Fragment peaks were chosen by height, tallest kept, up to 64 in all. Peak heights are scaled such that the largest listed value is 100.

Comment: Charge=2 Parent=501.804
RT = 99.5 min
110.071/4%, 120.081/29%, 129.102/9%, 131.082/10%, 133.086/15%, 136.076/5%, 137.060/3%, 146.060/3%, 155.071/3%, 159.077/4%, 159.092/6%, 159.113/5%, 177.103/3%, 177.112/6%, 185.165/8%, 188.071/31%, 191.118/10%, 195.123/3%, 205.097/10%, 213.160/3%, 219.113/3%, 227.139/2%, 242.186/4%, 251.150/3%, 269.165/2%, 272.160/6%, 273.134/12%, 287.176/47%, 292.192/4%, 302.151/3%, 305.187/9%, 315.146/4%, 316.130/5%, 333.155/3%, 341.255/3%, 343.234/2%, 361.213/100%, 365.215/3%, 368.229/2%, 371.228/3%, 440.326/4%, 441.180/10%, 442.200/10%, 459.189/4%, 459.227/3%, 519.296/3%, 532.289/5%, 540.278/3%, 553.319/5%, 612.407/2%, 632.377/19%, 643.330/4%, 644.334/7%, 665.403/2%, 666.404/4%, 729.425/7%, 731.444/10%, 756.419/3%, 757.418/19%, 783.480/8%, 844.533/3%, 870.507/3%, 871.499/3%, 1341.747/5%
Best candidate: SALVLKVSW (90%)
Chemical formula: C48H79N11O12; Backbone bonds with an ion: 6 of 8; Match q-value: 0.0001; Protein's organism: Homo sapiens; Neutral mass: 1001.593 Da
Fragment assignments: 205.097 [y1] | 519.296 [y4] | 632.377 [y5] | 731.444 [y6] | 844.533 [y7] | 159.077 [b2] | 272.160 [b3] | 371.228 [b4] | 612.407 [b6] | 131.082 [a2] | 343.234 [a4] | 159.092 [immonium W]

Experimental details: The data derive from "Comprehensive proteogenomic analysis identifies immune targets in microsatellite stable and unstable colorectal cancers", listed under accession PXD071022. The biological material was derived from Homo sapiens. Conditions of this sample: material: primary tumor tissue (colon); clinical group: colorectal adenocarcinoma; extract: HLA class I peptides (W6/32 immunoprecipitation). Sample preparation did not include digestion with a protease. Analysis was carried out on Orbitrap Ascend.